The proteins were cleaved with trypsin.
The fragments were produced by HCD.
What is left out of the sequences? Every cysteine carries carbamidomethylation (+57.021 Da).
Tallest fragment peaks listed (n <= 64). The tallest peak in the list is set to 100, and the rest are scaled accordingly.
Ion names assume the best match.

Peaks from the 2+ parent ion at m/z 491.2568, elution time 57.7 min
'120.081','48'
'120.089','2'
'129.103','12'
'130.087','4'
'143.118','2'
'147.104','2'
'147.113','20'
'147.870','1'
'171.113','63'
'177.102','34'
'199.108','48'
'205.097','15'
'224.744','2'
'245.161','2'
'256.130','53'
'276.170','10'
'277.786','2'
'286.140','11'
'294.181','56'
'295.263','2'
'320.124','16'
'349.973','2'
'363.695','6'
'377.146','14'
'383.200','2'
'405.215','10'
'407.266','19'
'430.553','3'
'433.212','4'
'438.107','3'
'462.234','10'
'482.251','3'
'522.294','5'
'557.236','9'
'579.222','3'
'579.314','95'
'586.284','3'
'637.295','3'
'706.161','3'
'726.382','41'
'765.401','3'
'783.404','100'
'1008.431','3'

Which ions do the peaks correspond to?
imm. F 120.08, y1-H2O 129.10, y1-NH3 130.09, y1 147.11, a2 171.11, GF-CO internal 177.10, b2 199.11, GF internal 205.10, b3 256.13, y2-H2O 276.17, GDI internal 286.14, y2 294.18, FGD internal 320.12, y6++ 363.70, GFGD internal 377.15, y7-H2O++ 383.20, y3 407.27, FGDI internal 433.21, p-H2O++ 482.25, y4 522.29, b6-H2O 557.24, y5 579.31, y6 726.38, y7 783.40

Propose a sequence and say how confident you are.
[Acetyl]-GVGFGDIFK
Probability: 99%

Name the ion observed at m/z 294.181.
The peak at m/z 294.181 is the ion y2, which here means the last 2 residues (FK), charge 1+.

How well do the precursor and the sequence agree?
The computed m/z is 491.2556; the error is therefore +2.4 ppm.

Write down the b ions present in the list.
b2 and b3.

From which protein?
SH3 domain-containing kinase-binding protein 1 (SH3KBP1, Q96B97), residues 212 to 220.